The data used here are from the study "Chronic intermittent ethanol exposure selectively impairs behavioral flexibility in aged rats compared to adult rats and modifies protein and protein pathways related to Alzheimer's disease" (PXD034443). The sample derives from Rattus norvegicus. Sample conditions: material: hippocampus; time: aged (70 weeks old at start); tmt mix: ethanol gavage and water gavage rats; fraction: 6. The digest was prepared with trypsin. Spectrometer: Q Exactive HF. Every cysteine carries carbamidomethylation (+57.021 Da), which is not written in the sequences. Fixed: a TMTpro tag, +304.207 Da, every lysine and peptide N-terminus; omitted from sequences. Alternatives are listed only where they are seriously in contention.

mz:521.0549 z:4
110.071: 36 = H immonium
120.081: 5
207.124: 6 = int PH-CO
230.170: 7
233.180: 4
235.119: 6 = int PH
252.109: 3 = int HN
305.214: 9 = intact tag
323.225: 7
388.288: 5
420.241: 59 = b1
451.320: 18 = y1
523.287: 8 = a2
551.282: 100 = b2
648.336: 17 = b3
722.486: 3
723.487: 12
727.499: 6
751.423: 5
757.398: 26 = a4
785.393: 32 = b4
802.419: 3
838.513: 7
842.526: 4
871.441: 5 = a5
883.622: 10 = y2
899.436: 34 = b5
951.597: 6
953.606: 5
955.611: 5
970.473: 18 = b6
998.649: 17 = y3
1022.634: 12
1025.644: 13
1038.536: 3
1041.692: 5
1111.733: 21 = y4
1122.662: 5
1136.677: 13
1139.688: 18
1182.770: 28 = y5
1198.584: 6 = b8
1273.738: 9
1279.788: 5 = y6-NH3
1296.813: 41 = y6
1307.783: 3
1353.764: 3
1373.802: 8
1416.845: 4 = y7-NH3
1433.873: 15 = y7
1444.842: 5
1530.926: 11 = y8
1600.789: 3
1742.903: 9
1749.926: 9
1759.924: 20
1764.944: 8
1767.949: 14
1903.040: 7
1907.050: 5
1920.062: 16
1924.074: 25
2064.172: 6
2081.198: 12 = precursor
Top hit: DMPHNALDKK
Confidence: 0.99
Alternative assignments: none in contention
Precursor error: -0.8 ppm | Matched intensity: 64% | Bonds covered: 9 of 9 | Source protein: Protein-tyrosine kinase 2-beta (Ptk2b, P70600) | Species: Rattus norvegicus